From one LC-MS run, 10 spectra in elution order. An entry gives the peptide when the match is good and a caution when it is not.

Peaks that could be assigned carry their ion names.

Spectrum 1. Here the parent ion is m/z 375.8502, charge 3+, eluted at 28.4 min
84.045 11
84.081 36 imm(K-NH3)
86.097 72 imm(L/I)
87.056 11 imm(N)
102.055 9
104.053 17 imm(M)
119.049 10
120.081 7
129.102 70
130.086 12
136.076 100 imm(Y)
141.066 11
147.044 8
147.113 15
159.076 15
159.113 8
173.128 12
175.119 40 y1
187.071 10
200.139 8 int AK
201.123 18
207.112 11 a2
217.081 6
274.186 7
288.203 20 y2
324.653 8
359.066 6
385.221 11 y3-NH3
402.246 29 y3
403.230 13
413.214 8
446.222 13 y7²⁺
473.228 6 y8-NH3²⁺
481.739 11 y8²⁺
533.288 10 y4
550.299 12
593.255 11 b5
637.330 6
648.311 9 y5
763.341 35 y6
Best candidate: YAKDDMNIR
Estimated confidence: very strong, 99%
Alternatives: nothing close
Share of listed intensity explained: 61%

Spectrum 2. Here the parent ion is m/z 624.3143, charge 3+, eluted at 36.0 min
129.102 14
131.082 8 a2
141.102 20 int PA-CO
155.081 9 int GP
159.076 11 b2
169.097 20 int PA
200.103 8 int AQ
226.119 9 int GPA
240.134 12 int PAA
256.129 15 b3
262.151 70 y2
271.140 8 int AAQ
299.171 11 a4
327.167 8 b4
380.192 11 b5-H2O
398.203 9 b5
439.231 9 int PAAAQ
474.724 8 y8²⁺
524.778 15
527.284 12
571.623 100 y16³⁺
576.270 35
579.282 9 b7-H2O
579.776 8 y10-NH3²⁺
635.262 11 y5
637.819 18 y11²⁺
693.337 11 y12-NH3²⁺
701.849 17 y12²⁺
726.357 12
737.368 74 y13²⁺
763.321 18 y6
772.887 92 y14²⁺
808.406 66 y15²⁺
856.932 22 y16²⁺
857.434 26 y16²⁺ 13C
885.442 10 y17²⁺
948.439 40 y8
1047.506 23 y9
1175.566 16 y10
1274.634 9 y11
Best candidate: TGPAAAQVQVGKQEEDSR
Estimated confidence: very strong, 99%
Alternatives: nothing close
Share of listed intensity explained: 90%

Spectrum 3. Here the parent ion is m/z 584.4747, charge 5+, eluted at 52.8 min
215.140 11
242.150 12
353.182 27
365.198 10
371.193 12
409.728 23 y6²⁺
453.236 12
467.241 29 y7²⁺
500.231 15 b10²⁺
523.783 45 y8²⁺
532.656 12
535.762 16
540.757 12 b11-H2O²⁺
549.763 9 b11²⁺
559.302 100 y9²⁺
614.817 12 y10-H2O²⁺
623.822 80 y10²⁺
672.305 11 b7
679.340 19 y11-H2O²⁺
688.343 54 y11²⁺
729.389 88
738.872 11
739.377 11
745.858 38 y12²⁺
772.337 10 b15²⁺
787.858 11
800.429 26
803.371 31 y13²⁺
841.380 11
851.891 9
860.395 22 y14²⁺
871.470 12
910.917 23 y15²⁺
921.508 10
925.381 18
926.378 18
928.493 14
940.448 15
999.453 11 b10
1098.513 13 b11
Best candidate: ASN(deam)GNARPETVTNDDEEALDEETKRR
Estimated confidence: moderate, 75%
Alternatives: ASNGN(deam)ARPETVTNDDEEALDEETKRR - very weak, 15%

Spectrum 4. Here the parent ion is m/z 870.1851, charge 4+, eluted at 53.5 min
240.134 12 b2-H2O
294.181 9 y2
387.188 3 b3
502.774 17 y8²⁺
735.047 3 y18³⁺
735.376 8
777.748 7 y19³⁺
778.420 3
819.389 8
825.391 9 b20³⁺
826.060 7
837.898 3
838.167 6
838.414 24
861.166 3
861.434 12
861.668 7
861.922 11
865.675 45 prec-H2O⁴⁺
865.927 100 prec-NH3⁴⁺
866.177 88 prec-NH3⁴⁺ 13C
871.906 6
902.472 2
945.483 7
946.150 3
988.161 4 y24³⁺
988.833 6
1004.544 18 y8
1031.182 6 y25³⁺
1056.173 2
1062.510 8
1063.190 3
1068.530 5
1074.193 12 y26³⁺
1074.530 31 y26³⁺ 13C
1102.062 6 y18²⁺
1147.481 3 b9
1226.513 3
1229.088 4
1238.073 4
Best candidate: EKEEEELMEKPQKETKKDEDPENKIEFK
Estimated confidence: strong, 90%
Alternatives: nothing close
Share of listed intensity explained: 72%

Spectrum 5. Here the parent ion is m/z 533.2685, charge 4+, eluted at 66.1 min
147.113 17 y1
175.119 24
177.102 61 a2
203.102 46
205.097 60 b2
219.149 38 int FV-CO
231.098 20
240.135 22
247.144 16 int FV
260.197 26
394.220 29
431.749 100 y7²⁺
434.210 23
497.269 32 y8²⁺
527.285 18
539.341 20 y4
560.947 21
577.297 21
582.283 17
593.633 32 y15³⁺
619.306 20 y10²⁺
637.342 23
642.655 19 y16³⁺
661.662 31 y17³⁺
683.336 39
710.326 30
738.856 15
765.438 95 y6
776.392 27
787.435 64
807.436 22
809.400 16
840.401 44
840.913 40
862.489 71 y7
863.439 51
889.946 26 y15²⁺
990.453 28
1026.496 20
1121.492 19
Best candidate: FGFVDAQKEDMPPEHVRK
Estimated confidence: very strong, 99%
Alternatives: nothing close
Share of listed intensity explained: 47%

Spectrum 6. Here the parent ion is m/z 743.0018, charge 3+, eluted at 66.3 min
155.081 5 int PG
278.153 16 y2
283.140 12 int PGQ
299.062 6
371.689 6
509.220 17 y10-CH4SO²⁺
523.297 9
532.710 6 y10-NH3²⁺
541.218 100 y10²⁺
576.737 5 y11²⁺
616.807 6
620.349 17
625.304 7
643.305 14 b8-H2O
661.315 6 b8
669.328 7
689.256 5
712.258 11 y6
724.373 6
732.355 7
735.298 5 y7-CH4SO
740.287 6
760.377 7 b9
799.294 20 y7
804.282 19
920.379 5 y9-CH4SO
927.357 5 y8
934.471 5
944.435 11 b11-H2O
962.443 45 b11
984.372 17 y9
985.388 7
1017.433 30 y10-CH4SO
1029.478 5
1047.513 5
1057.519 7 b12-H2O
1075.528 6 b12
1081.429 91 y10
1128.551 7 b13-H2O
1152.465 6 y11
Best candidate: VSGSATGTVSDLAPGQSGM(ox)DDMK
Estimated confidence: strong, 90%
Alternatives: nothing close
Share of listed intensity explained: 79%

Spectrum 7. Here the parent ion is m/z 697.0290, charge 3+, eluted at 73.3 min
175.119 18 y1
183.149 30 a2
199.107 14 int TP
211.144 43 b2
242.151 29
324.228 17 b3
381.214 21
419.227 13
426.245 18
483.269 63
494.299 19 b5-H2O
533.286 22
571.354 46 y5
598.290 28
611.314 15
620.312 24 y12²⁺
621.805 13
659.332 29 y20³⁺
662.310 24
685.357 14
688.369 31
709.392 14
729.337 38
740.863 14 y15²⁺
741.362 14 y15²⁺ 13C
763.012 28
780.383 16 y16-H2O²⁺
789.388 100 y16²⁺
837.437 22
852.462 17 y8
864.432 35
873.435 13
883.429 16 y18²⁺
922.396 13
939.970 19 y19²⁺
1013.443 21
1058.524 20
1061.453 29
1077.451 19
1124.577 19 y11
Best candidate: LPLSTPSPGN(deam)GSQGSHPLVSR
Estimated confidence: strong, 90%
Alternatives: nothing close
Share of listed intensity explained: 45%

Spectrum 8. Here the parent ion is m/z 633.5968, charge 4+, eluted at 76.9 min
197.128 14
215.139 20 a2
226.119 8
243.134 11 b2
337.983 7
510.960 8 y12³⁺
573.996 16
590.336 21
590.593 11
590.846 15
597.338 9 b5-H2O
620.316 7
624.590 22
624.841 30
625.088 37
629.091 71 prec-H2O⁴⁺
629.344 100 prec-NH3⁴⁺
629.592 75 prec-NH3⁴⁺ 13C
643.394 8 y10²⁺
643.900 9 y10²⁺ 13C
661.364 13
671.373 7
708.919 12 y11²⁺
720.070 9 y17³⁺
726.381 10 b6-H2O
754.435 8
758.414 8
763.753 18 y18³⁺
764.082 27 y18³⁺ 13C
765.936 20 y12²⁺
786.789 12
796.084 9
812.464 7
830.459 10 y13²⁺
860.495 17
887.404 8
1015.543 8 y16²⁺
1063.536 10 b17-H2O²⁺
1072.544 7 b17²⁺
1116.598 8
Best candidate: ELMKLEQENMEKREEIIIKK
Estimated confidence: strong, 90%
Alternatives: nothing close
Share of listed intensity explained: 61%

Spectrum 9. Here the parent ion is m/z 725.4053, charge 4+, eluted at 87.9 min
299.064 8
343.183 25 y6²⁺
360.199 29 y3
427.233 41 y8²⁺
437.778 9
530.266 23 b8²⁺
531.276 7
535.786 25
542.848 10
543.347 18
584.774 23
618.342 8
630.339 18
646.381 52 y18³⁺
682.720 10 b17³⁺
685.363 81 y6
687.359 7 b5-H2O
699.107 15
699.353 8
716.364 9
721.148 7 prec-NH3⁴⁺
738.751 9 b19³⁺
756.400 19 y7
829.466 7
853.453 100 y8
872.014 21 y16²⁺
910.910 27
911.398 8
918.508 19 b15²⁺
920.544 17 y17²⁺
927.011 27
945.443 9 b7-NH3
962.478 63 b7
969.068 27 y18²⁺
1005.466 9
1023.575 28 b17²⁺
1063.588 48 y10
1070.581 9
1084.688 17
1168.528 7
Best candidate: KFDKWQEPPPVKQVKPLPAPLDGQR
Estimated confidence: strong, 90%
Alternatives: nothing close
Share of listed intensity explained: 70%

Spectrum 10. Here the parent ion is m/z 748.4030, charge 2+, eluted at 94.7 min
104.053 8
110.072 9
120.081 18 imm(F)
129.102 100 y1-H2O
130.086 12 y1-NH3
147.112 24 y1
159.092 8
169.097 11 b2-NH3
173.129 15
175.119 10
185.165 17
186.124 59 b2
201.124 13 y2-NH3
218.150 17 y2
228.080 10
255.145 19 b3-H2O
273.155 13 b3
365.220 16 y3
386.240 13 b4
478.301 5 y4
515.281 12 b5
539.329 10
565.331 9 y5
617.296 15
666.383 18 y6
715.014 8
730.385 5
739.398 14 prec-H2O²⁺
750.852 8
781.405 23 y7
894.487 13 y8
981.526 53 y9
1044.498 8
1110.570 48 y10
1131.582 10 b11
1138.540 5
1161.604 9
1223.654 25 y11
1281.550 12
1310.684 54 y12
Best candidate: GKSLESLDTSLFAK
Estimated confidence: very strong, 99%
Alternatives: nothing close
Share of listed intensity explained: 79%

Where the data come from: The biological source of the sample is Homo sapiens. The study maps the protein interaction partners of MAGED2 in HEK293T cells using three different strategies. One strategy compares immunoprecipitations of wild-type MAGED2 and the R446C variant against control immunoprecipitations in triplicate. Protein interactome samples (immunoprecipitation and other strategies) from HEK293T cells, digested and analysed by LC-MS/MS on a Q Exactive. Conditions of this sample: strain: HEK293T; material: cells. enzyme=trypsin. Fragmentation was carried out by HCD.